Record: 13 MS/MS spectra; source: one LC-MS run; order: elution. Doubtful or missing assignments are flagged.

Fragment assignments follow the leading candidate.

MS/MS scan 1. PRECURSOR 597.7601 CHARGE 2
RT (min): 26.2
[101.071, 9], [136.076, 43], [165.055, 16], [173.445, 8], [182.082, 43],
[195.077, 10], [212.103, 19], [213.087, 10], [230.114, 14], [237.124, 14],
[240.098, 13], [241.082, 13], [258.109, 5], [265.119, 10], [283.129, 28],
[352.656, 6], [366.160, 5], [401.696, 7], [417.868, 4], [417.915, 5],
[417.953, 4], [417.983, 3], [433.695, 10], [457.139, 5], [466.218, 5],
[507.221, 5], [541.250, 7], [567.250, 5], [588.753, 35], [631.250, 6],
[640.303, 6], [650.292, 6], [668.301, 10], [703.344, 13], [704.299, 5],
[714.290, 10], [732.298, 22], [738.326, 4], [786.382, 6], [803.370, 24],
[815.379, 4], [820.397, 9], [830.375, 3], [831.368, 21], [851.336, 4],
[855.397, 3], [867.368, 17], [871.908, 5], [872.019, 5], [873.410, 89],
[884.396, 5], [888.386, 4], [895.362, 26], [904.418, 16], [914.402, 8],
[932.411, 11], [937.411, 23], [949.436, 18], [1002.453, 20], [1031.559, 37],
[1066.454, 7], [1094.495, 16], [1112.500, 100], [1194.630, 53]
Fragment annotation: no assignments
ID: unknown

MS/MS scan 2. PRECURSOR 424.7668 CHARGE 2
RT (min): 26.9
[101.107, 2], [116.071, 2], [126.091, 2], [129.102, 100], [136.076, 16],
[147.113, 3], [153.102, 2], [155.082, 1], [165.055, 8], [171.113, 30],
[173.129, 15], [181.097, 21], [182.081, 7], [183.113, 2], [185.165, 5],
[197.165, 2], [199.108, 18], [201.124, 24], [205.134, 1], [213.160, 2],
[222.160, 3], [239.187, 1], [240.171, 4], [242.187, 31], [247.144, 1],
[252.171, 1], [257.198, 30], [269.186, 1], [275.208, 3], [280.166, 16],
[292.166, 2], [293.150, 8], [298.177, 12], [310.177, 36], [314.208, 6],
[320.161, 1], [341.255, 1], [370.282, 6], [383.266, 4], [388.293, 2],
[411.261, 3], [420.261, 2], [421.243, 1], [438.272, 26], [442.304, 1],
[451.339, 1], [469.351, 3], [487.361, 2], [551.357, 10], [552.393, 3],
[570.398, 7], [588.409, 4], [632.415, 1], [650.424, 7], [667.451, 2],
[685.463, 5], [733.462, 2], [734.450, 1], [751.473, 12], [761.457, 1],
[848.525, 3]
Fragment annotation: no assignments
ID: no peptide assigned

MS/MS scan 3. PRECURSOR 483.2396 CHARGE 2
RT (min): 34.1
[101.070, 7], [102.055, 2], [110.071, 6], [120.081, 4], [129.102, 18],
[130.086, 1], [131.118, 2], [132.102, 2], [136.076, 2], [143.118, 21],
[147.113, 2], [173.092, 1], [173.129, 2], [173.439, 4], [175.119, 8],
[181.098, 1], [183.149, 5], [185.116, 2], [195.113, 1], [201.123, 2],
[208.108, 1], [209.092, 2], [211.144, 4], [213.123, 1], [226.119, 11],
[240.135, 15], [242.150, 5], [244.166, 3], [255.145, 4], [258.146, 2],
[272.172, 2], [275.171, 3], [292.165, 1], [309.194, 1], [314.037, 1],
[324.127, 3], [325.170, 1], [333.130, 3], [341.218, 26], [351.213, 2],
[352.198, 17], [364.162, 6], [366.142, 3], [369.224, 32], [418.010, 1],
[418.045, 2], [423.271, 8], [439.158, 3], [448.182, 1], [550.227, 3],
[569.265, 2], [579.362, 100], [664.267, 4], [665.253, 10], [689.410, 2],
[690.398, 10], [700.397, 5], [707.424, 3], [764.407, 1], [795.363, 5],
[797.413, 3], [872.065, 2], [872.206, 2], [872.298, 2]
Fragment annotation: no assignments
ID: no reliable match

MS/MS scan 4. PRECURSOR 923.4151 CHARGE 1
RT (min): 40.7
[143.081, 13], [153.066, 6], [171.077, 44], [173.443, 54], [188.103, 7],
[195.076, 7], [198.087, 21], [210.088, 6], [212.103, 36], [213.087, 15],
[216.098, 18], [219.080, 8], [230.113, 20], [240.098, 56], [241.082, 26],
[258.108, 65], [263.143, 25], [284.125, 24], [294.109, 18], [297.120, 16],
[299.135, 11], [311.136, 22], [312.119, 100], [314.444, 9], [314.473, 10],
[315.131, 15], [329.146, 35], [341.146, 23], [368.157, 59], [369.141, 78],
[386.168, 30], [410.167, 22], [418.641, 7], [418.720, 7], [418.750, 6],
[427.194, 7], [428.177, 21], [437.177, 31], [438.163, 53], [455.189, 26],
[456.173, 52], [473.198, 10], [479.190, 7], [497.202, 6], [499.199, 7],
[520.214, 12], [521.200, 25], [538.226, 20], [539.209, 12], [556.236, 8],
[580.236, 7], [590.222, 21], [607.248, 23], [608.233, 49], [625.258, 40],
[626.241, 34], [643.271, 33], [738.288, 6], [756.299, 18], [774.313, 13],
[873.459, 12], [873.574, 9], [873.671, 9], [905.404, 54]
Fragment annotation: y2+ +MI 263.14, b2+ +QE 258.11, b3+ +A 329.15, b4+ +G 386.17, b5+ +S 473.20, b4-H2O+ 368.16, b4-NH3+ 369.14, b5-H2O+ 455.19, b5-NH3+ 456.17, b6-H2O+ 556.24, b7-H2O+ 643.27, b8-H2O+ 774.31, a2+ 230.11, p-H2O+ 905.40, int(AGS-H2O) 198.09, int(AGS) 216.10
ID: QEAGSTSMI - 95%
Mods: none
Molecular formula: C36H62N10O16S
Calculated mass: 922.4066 Da
Share of listed intensity explained: 35%
Organism: Homo sapiens
Residues whose order the peaks leave open: Q1-E2, T6-S7, M8-I9

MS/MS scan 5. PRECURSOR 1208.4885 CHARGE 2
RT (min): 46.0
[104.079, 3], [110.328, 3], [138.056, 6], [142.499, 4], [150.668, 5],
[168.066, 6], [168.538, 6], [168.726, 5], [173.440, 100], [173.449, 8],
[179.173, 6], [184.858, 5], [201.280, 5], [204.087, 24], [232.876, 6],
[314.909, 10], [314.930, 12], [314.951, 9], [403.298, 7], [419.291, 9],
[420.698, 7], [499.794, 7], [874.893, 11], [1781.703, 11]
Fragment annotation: no assignments
ID: no peptide assigned

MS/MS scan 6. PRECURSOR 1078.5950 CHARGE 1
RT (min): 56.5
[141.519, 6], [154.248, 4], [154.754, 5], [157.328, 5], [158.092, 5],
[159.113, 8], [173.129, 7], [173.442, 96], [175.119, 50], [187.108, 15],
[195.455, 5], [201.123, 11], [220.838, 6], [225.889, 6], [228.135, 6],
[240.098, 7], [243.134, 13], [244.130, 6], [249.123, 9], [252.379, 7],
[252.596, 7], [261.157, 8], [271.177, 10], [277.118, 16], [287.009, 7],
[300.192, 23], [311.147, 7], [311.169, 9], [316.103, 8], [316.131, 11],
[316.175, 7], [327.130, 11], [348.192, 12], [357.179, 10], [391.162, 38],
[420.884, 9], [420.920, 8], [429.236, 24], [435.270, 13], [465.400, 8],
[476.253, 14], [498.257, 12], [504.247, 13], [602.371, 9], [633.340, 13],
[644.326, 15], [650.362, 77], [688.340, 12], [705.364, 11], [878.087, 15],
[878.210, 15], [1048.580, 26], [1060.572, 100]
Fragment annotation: y1+ +R 175.12, y3+ +FL 435.27, y5+ +QS 650.36, b2+ +SV 187.11, b3+ +L 300.19, b4+ +E 429.24, b6+ +QS 644.33, y5-NH3+ 633.34, a2+ 159.11, p-H2O+ 1060.57, int(SFL) 348.19, int(QSFL) 476.25
ID: SVLEQSFLR - 90%
Mods: none
Molecular formula: C48H79N13O15
Calculated mass: 1077.5819 Da
Share of listed intensity explained: 42%
Organism: Homo sapiens
Residues whose order the peaks leave open: S1-V2, Q5-S6, F7-L8

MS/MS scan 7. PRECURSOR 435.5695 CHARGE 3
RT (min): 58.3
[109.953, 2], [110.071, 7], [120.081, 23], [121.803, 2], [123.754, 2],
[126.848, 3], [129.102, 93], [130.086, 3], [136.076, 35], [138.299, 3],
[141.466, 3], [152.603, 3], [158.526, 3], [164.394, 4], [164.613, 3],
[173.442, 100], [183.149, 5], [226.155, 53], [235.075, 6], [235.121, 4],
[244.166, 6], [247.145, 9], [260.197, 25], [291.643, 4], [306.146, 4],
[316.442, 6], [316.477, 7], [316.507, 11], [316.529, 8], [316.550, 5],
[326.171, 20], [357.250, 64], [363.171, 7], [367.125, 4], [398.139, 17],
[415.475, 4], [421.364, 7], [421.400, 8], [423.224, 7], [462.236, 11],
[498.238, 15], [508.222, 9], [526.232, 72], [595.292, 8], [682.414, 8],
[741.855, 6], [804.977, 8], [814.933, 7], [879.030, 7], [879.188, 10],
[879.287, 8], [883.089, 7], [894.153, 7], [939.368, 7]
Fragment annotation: y2+ +KL 260.20, y3+ +P 357.25, y6+ +PLD 682.41, b3+ +KSM[Oxidation] 363.17, b4+ +Y 526.23, b4-CH4SO+ 462.24, b4-H2O+ 508.22, a4+ 498.24, int(PLD) 326.17, int(SM[Oxidation]Y) 398.14, int(PPLD) 423.22, immonium Y 136.08
ID: KSM[Oxidation]YPPLDPKL - 95%
Mods: oxidation on M3
Molecular formula: C60H97N13O17S
Calculated mass: 1303.6846 Da
Share of listed intensity explained: 38%
Organism: Homo sapiens
Residues whose order the peaks leave open: K1-M3, P6-D8, K10-L11

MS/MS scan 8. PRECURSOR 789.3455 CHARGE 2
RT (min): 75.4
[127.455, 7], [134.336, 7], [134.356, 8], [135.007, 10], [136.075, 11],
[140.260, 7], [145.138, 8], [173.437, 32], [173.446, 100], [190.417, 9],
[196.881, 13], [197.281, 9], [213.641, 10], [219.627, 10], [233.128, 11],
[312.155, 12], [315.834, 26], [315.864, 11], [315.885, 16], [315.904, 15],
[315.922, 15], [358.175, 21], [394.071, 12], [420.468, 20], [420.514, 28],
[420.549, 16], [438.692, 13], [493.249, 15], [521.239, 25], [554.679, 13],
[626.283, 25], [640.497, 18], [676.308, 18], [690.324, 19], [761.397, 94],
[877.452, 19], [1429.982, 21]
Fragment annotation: no assignments
ID: no peptide assigned

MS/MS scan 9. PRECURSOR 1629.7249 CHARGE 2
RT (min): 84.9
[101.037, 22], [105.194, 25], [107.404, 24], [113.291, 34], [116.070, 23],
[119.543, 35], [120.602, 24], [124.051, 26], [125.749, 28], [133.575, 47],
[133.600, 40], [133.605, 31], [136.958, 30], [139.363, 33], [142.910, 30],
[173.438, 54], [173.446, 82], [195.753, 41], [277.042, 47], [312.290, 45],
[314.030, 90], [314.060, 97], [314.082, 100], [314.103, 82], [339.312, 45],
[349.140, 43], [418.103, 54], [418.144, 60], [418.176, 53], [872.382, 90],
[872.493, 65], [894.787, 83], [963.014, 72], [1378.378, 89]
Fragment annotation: no assignments
ID: unassigned

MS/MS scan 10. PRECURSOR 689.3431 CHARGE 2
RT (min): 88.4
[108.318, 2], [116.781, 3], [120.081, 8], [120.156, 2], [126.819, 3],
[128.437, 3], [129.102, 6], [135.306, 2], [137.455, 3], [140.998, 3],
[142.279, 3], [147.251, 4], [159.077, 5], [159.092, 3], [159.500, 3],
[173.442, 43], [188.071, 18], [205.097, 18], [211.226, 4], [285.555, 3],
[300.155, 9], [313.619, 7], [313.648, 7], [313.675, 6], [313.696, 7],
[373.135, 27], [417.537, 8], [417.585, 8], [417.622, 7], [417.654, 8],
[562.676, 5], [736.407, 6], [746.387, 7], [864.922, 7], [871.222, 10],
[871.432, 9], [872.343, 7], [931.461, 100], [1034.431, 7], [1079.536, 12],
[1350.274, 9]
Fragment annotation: no assignments
ID: unknown

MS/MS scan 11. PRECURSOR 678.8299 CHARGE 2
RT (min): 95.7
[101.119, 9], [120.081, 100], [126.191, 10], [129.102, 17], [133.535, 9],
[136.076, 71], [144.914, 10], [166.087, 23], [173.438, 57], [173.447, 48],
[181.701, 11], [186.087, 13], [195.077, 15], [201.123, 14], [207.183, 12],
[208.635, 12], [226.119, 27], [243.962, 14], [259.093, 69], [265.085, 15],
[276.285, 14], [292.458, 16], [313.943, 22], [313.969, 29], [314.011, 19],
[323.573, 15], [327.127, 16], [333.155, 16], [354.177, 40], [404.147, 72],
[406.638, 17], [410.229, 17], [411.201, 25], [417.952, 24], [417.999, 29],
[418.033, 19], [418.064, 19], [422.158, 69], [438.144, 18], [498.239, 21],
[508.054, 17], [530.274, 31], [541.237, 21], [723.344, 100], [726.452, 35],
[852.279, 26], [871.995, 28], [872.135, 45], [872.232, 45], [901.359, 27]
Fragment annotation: y1+ +F 166.09, y4+ +QGF 498.24, y6+ +PQ 723.34, b2+ +EE 259.09, b3+ +Y 422.16, b3-H2O+ 404.15, int(QGF) 333.16, int(PQQ) 354.18, int(PQQG) 411.20, immonium F 120.08, immonium Y 136.08
ID: EEYLVPQQGFF - 70%

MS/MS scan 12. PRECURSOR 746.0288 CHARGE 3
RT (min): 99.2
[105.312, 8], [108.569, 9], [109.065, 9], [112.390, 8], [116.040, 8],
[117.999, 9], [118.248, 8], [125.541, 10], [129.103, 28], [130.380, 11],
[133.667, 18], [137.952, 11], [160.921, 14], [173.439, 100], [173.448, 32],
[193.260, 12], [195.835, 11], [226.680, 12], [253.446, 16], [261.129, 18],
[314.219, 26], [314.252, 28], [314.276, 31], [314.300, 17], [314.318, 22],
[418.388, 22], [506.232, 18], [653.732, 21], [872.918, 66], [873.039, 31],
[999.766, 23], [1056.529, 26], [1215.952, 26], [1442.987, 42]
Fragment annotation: no assignments
ID: not identified

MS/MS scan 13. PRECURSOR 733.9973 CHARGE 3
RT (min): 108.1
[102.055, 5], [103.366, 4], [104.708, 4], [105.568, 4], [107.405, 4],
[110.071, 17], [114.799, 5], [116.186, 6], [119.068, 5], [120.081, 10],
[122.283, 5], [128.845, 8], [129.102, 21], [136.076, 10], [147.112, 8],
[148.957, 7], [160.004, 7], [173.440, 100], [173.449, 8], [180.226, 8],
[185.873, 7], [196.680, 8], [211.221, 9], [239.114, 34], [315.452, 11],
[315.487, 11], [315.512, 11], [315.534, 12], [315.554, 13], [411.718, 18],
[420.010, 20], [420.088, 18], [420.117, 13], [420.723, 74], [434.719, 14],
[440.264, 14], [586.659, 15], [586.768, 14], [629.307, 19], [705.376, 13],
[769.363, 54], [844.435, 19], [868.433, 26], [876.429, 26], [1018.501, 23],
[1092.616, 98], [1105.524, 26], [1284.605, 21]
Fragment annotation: no assignments
ID: unidentified

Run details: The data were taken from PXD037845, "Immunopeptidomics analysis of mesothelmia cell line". The sample was obtained from Homo sapiens. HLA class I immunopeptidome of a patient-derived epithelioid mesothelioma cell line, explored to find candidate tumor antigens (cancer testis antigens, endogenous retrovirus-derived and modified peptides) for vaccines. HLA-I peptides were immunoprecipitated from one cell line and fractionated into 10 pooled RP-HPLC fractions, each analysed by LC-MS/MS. No protease was used to prepare these peptides. For these measurements the instrument was Orbitrap Fusion.